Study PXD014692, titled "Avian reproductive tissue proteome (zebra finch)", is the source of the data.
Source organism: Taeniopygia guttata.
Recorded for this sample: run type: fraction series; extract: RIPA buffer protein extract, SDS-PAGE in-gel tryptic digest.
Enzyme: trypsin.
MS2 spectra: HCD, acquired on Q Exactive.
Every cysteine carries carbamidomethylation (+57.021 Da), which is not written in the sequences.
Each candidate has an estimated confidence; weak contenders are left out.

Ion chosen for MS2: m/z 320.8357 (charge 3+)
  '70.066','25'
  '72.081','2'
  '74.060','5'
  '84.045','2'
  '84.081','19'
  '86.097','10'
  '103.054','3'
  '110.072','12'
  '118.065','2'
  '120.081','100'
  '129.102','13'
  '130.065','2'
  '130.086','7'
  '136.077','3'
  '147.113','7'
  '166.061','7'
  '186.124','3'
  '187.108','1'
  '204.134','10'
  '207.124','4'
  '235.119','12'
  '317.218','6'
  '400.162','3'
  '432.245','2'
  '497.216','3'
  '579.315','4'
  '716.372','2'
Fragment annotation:
- immonium P, 70.066
- y1^2, 74.060
- immonium K-NH3, 84.081
- immonium L/I, 86.097
- immonium H, 110.072
- immonium F, 120.081
- y1-H2O, 129.102
- y1-NH3, 130.086
- y1, 147.113
- y2-H2O, 186.124
- y2-NH3, 187.108
- y2, 204.134
- int(PH-CO), 207.124
- int(PH), 235.119
- y3, 317.218
- int(HFD), 400.162
- y4, 432.245
- int(PHFD), 497.216
- y5, 579.315
- y6, 716.372
Top candidate: FPHFDLGK (99%)
Precursor error: -1.3 ppm
Intensity explained: 92%
Backbone bonds with an ion: 6 of 7
Cleavage: one end was not made by the enzyme
Residues whose order the peaks leave open: F1-P2